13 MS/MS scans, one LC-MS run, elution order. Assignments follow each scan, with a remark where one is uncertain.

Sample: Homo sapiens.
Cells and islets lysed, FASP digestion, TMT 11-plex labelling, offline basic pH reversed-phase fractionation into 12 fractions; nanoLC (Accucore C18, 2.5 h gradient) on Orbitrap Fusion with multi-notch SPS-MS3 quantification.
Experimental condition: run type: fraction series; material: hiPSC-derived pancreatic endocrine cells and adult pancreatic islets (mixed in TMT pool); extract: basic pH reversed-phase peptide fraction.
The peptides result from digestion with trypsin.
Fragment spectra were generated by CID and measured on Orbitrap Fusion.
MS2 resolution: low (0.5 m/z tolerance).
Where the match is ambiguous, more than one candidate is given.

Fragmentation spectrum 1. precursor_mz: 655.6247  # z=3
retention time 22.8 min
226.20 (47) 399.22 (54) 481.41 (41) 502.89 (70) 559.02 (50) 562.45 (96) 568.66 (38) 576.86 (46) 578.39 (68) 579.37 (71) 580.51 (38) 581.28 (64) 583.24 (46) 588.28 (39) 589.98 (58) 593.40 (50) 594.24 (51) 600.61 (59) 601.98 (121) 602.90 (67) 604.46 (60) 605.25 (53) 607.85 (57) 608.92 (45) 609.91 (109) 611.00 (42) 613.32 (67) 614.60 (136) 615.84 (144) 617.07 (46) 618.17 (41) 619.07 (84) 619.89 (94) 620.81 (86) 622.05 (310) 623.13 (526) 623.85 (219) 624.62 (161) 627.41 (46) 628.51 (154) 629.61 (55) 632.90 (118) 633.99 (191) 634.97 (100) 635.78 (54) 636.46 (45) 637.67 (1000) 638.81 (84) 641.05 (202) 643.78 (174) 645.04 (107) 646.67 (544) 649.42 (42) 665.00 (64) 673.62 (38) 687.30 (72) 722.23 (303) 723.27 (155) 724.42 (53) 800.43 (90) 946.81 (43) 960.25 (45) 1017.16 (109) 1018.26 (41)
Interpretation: (tmt)-C(cam)TAC(cam)PQGC(cam)LQC(cam)SHR isolated at M+1
Match confidence: probable
Marked peaks:
y10++	622.05
b4+	722.23
b4+ M+1	723.27
b3+	562.45
y6+	800.43
y5+	687.30
b7++	502.89
y3+	399.22
y7+	960.25

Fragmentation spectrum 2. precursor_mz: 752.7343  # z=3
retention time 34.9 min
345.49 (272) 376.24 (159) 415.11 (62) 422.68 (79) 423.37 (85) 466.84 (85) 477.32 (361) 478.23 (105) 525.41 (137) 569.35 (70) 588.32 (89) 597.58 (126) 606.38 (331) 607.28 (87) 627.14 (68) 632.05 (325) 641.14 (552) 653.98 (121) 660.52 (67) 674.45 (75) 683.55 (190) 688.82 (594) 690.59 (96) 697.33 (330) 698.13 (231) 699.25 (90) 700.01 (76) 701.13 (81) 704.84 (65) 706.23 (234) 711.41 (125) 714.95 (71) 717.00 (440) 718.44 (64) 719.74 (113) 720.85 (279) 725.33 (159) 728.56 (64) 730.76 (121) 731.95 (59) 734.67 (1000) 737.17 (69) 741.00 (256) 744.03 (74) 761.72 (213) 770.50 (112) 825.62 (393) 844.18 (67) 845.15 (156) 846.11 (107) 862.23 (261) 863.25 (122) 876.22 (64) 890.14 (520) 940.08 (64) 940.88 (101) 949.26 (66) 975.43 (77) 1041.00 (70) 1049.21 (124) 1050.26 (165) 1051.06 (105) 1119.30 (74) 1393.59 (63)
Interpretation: (tmt)-RSTDSSSVSGSLQQETK(tmt) isolated at M+1
Match confidence: confident
Marked peaks:
b11++	641.14
b15++	890.14
b14++	825.62
y2+	477.32
y3+	606.38
b12++ or y11++	697.33
b11-H2O++	632.05
b4++	345.49
b13++	761.72
y1+	376.24
b8++	525.41
b10++	597.58
y2+ M+1	478.23
b16++	940.88
y3-H2O+ or b10-H2O++	588.32
y3+ M+1	607.28
y6+	975.43
b12+	1393.59

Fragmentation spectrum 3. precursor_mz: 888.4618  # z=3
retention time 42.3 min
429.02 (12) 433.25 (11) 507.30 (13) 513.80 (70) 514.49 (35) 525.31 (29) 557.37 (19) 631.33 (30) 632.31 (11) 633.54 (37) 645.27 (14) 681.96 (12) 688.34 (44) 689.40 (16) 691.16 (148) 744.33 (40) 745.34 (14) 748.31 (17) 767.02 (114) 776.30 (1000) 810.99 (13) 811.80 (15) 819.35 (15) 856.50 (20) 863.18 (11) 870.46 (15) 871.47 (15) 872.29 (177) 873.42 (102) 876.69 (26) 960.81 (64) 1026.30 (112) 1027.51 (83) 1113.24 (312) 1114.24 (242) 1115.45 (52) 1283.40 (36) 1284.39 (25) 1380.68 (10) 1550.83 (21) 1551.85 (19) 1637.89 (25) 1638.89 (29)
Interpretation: (tmt)-GETGAVGAP(ox)GAP(ox)GPP(ox)GSP(ox)GPAGPTGK(tmt)
Match confidence: likely
Lower-ranked matches: (tmt)-GETGAVGAP(ox)GAP(ox)GP(ox)PGSP(ox)GPAGPTGK(tmt) [unlikely]
Localization is not certain.
Marked peaks for the leading candidate:
y15++ or b16++	776.30
y10+ or b11+	1113.24
b8+	872.29
y13++ or b14++	691.16
b16-H2O++ or y15-H2O++	767.02
y9+	1026.30
b8+ M+1	873.42
y9++	513.80
y20++	960.81
y5+	688.34
b6+	744.33
y4+	631.33
b17+ M+1	1638.89
b17+	1637.89
y7+	856.50
y5+ M+1	689.40
b6+ M+1	745.34
y4+ M+1	632.31

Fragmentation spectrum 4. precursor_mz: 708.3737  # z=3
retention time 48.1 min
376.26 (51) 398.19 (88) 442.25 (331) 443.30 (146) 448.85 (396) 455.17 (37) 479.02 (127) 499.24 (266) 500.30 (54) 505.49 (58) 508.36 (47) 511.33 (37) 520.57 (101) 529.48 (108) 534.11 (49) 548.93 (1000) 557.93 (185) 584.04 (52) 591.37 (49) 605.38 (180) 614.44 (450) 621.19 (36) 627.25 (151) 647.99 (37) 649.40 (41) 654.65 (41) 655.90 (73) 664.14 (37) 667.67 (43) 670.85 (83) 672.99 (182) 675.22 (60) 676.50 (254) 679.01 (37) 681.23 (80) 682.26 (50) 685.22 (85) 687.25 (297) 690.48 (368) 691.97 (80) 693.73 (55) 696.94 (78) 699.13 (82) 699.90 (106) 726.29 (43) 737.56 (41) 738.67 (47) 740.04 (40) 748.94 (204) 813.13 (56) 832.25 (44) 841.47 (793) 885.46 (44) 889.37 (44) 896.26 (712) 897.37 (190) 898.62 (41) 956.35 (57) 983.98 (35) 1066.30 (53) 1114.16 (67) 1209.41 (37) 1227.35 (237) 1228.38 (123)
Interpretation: (tmt)-GVQGEQGATGLP(ox)GVQGPP(ox)GR
Match confidence: likely
Marked peaks:
b10-H2O++	548.93
b16++	841.47
y9+	896.26
b11++	614.44
y9++	448.85
b13-H2O++	690.48
y4+	442.25
y5+	499.24
b11+	1227.35
b14++	748.94
y9+ M+1	897.37
b10++	557.93
b11-H2O++	605.38
y6+	627.25
b11+ M+1	1228.38
b12++	670.85
b13++	699.13
b8+	956.35
y5+ M+1	500.30
y11+	1066.30
b7+	885.46
y7+	726.29

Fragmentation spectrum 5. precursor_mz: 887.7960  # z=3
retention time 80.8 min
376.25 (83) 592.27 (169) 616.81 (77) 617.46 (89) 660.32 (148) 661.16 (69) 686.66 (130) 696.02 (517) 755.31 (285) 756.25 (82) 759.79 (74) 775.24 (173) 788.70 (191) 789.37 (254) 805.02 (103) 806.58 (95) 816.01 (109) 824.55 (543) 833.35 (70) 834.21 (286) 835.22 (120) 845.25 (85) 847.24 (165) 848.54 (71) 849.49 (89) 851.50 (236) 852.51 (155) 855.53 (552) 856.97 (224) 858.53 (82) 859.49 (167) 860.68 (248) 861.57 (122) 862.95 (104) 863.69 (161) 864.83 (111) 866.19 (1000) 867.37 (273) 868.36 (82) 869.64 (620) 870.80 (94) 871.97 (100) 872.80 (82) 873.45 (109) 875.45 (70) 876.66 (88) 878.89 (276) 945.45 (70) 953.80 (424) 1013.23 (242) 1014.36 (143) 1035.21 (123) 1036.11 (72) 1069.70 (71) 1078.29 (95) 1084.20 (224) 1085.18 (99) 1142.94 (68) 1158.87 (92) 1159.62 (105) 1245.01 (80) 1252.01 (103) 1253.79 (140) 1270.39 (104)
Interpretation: (tmt)-DK(tmt)ATQTESAWAEEYSEK(tmt) isolated at M+1
Match confidence: confident
Marked peaks:
b11++	824.55
b9++	696.02
b13++	953.80
y4+	755.31
y6+	1013.23
y7+	1084.20
b10++	788.70
y3+	592.27
b8++	660.32
y6+ M+1	1014.36
b14++	1035.21
y8+	1270.39
y7+ M+1	1085.18
b15++	1078.29
y16++	1158.87
y1+	376.25
y4+ M+1	756.25
b7++	616.81
b16++	1142.94

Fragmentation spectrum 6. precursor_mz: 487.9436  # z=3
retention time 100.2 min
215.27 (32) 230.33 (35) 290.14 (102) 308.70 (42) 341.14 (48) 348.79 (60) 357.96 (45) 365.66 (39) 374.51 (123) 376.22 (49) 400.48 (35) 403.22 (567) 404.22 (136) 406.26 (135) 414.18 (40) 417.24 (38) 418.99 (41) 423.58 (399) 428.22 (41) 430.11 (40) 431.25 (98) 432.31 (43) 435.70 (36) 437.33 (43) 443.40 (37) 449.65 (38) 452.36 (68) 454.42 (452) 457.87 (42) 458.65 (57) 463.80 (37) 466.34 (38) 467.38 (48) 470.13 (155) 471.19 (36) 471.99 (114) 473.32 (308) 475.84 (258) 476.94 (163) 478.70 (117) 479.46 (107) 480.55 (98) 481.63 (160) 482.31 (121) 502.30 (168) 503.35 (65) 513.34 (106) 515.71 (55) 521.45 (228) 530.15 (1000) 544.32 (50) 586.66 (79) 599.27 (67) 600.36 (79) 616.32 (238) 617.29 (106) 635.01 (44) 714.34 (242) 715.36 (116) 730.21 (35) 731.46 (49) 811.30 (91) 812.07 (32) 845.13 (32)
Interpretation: (tmt)-VALSNMNVIDR isolated at M+1
Match confidence: confident
Marked peaks:
b8++	530.15
y3+	403.22
b6++	423.58
b5+	714.34
y5+	616.32
y4+	502.30
p-H2O+++	481.63
y3+ M+1	404.22
y6++	374.51
b5+ M+1	715.36
y5+ M+1	617.29
b3+	513.34
y2+	290.14
y7++	431.25
b4+	600.36
y4+ M+1	503.35
y5++	308.70

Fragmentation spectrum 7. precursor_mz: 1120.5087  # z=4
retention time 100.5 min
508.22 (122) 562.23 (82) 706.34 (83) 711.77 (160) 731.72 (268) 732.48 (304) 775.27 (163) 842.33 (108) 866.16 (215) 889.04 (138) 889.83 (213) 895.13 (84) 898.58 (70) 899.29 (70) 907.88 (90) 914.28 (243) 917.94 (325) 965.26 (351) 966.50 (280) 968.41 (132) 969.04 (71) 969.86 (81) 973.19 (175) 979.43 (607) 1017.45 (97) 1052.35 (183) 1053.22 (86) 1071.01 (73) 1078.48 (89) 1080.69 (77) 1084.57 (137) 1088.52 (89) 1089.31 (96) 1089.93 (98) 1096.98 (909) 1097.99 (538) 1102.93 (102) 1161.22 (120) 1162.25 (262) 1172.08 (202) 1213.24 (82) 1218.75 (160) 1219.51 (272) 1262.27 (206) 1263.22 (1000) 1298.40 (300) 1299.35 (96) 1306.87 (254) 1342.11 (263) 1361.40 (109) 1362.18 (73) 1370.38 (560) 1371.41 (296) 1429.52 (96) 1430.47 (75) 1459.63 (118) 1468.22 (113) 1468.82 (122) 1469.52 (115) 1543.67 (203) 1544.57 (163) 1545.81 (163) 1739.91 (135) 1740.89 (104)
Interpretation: (tmt)-DYPTC(cam)VSC(cam)GC(cam)NPVGSASDEPC(cam)TGPC(cam)VC(cam)K(tmt)ENVEGK(tmt) isolated at M+1
Match confidence: probable
Lower-ranked matches: (tmt)-DYPTC(cam)VSC(cam)GC(cam)N(deam)PVGSASDEPC(cam)TGPC(cam)VC(cam)K(tmt)ENVEGK(tmt) [unlikely]
The 1 Da shift has two readings: isotope or deamidation.
Marked peaks for the leading candidate:
y15++	1096.98
y23+++	979.43
y21++	1370.38
b6+	965.26
y12++	917.94
y19++	1298.40
y17++	1219.51
b23-H2O++ or y20++	1342.11
b5+	866.16
b11+	1543.67
y28+++	1172.08
b7+	1052.35
b11+ M+1	1544.57
y5+	775.27
y13++	968.41
b2+	508.22
y23++	1468.22
b10+	1429.52
b7+ M+1	1053.22
b4+	706.34
y3+	562.23
b10+ M+1	1430.47
b14++	899.29

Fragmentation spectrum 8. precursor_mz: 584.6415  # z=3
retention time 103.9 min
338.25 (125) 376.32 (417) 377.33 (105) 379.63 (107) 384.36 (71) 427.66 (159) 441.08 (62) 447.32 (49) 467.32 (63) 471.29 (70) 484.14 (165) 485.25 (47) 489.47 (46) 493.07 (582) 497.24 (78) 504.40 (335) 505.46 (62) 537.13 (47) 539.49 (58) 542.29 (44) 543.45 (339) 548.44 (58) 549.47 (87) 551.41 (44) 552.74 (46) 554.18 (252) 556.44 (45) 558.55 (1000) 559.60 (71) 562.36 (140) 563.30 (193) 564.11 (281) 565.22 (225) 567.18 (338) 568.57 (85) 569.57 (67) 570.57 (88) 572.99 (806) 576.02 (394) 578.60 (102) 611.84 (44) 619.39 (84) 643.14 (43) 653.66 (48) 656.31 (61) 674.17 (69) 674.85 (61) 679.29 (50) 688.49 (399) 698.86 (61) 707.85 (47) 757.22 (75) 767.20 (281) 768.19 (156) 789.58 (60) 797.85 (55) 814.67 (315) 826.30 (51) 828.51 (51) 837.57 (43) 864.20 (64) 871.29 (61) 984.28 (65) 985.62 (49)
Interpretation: (tmt)-LQANTNLWNEYR isolated at M+1
Match confidence: likely
Marked peaks:
b7++	493.07
y4-NH3+	564.11
y5+	767.20
y4-H2O+	563.30
y5+ M+1	768.19
y2+	338.25
p-H2O+++	578.60
b2+	471.29
y3+	467.32
b4+	656.31
y8++	548.44
b3+	542.29

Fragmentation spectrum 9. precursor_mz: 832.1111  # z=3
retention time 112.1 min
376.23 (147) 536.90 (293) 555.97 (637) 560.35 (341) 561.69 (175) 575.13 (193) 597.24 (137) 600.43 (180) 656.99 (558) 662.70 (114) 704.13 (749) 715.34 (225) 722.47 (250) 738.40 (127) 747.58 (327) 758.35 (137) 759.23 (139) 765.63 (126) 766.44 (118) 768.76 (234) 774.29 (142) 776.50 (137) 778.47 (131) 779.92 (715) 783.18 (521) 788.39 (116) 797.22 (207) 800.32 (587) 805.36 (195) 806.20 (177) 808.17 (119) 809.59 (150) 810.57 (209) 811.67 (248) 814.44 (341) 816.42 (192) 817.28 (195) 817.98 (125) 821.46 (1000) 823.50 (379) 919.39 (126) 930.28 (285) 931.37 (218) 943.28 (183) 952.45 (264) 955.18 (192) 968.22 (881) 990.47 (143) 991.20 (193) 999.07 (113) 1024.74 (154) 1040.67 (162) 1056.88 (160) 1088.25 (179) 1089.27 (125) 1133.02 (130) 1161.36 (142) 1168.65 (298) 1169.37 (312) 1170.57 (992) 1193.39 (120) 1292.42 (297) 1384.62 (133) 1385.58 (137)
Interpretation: (tmt)-GQVGGQVSVEVDSAPGTDLAK(tmt) with a sodium ion in place of a proton (+21.982 Da) (unlocalised)
Match confidence: possible
Marked peaks:
b10+	1170.57
b18++	968.22
b12++	704.13
b14++	783.18
y3+	560.35
b13++	747.58
y18++	991.20
y6-NH3+	816.42
y19++	1040.67
b19++	1024.74
y1+	376.23
y5-H2O+	758.35
y5+	776.50
b6-H2O+ or b13-H2O++	738.40
y11++	662.70

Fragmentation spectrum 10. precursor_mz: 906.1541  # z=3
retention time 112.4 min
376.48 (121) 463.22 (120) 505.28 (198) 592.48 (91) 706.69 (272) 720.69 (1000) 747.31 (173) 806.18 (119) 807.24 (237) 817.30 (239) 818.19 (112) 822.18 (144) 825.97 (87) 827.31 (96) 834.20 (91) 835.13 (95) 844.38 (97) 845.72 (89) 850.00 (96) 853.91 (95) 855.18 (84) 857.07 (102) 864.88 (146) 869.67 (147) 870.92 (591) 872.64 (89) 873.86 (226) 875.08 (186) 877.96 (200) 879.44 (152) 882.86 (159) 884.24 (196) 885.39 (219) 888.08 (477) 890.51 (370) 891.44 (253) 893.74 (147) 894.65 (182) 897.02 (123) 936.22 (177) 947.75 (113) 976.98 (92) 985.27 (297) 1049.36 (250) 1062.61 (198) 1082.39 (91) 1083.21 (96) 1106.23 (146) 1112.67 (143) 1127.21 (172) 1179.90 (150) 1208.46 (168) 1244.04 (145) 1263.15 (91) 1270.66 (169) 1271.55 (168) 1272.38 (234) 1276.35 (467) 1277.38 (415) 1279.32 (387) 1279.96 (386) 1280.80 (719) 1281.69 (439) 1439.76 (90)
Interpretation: (tmt)-AGFIESTFK(tmt)PNENTEESK(tmt) isolated at M+1
Match confidence: confident
Marked peaks:
b9++	720.69
y9+	1276.35
y9+ M+1	1277.38
b12++	890.51
y13++	985.27
b3+	505.28
b15++	1062.61
b5+	747.31
b16++	1127.21
y17++	1208.46
y16++	1179.90
y15++	1106.23
y2+	463.22
b13++	947.75
y3+	592.48
b8+	1082.39
b9+	1439.76
b11++	825.97

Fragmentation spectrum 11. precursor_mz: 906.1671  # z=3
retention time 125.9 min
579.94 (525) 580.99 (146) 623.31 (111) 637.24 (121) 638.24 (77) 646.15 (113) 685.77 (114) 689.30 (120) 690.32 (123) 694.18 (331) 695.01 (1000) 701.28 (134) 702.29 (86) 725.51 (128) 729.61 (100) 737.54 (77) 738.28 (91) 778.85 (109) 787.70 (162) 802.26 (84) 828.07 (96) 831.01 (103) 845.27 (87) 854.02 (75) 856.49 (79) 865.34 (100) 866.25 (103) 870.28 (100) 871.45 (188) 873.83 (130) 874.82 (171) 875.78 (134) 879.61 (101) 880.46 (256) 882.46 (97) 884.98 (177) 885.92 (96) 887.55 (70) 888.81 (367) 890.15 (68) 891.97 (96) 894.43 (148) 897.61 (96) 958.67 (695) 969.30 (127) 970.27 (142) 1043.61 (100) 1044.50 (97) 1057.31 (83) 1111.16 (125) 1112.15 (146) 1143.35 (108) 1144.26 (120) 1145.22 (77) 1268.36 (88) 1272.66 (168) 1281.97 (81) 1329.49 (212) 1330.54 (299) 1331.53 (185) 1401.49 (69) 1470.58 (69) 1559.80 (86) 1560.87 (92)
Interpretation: (tmt)-LK(tmt)ETIDNN(deam)SVSSPLQSLQQR
Match confidence: unlikely
Lower-ranked matches: (tmt)-LK(tmt)ETIDN(deam)NSVSSPLQSLQQR [unlikely]; (tmt)-LK(tmt)ETIDNNSVSSPLQSLQ(deam)QR [unlikely]
Localization is not certain.
Marked peaks for the leading candidate:
b6++	579.94
b8++	694.18
y12+	1329.49
b12++	874.82
b7+	1272.66
b10++	787.70
y8+	969.30
y10+	1143.35
b11++	831.01
b5+ or b15++	1043.61
b12-H2O++	865.34

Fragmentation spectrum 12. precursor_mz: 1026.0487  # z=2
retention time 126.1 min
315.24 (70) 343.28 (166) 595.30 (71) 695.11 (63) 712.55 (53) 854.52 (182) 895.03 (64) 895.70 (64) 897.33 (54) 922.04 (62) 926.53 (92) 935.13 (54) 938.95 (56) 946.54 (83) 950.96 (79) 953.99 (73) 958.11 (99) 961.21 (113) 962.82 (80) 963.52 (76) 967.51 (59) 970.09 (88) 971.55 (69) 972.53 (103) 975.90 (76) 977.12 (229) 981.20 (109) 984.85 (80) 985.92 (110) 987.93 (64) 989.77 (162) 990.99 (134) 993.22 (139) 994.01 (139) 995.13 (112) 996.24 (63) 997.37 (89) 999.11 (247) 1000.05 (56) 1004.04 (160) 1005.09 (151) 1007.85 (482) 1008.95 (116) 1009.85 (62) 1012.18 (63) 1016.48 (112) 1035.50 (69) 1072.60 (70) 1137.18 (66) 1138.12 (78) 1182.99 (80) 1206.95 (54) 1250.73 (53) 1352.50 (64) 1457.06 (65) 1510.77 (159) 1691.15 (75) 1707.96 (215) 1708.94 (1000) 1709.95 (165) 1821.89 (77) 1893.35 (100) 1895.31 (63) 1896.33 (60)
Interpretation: (tmt)-LPTGTTLESAGVVC(cam)PYR isolated at M+1
Match confidence: possible
Marked peaks:
y16+	1707.96
y16++	854.52
b1+	343.28
p-H2O++	1016.48
y4+	595.30
a1+	315.24
b7-H2O+	895.70
y11+	1250.73

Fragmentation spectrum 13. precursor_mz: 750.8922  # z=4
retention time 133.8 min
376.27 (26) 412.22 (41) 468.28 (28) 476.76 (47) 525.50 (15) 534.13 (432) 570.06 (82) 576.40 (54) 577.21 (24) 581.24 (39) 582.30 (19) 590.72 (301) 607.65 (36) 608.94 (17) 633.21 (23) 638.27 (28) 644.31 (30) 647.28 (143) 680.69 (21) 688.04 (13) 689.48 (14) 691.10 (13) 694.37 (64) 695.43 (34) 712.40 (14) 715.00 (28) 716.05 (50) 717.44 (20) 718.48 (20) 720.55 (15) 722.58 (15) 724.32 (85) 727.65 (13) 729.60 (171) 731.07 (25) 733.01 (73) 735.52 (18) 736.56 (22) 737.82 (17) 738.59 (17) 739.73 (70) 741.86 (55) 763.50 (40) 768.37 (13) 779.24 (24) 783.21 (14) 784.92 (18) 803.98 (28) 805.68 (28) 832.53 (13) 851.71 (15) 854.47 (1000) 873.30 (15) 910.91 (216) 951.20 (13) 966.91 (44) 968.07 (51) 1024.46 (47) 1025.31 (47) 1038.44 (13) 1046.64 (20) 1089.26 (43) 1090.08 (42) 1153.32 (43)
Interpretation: (tmt)-THLIQEDILPYC(cam)RPTFPTSNNPR isolated at M+2
Match confidence: possible
Lower-ranked matches: (tmt)-THLIQEDILPYC(cam)RPTFPTSN(deam)NPR isolated at M+1 [unlikely]; (tmt)-THLIQEDILPYC(cam)RPTFPTSNN(deam)PR isolated at M+1 [unlikely]
The 1 Da shift has two readings: isotope or deamidation.
Marked peaks for the leading candidate:
b7++	534.13
b8++	590.72
y15++	910.91
b9++	647.28
y12++	724.32
y14+++ or y5-NH3+	570.06
b4+	694.37
y17++	1024.46
y16++	966.91
y18++	1089.26
y19++	1153.32
b3+	581.24
b2+	468.28
b3+ M+1	582.30